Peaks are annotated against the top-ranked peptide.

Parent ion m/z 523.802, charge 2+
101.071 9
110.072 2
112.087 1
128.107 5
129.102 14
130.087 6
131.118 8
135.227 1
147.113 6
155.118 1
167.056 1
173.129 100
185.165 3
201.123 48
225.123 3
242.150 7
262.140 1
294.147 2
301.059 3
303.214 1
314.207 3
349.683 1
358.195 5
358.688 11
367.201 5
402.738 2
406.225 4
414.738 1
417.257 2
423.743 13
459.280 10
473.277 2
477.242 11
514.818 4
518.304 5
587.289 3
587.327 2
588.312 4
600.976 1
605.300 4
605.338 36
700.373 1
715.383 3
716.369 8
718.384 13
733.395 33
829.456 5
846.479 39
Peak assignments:
- 147.113: y1 +K
- 303.214: y2 +R
- 417.257: y3 +N
- 518.304: y4 +T
- 605.338: y5 +S
- 733.395: y6 +Q
- 367.201: y6^2
- 846.479: y7 +L
- 423.743: y7^2
- 473.277: y8^2 +V
- 201.123: b2 +TV
- 314.207: b3 +L
- 129.102: y1-18
- 130.087: y1-17
- 587.327: y5-18
- 588.312: y5-17
- 715.383: y6-18
- 716.369: y6-17
- 358.195: y6-18^2
- 358.688: y6-17^2
- 829.456: y7-17
- 414.738: y7-18^2
- 173.129: a2
- 242.150: internal LQ
- 101.071: immonium Q
- 112.087: immonium R-17
Possible sequences:
#1 TVLQSTNRK: 99%
Molecular formula: C43H79N15O15
Intensity explained: 81%
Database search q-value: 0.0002
Taxon: Mus musculus
Measured neutral mass: 1045.589 Da
Stretches of unproven order: none

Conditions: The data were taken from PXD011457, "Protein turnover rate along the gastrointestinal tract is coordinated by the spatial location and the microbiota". The analysed material came from Mus musculus. Epithelial cells were lysed in boiling SDS buffer, digested with LysC by FASP and fractionated by SAX into pH fractions. Mucus samples were prepared by FASP with guanidinium chloride. Analysis was by nanoLC-MS/MS on a Q Exactive. Recorded for this sample: fraction: SAX fraction pH 11. How were the ions fragmented? By HCD.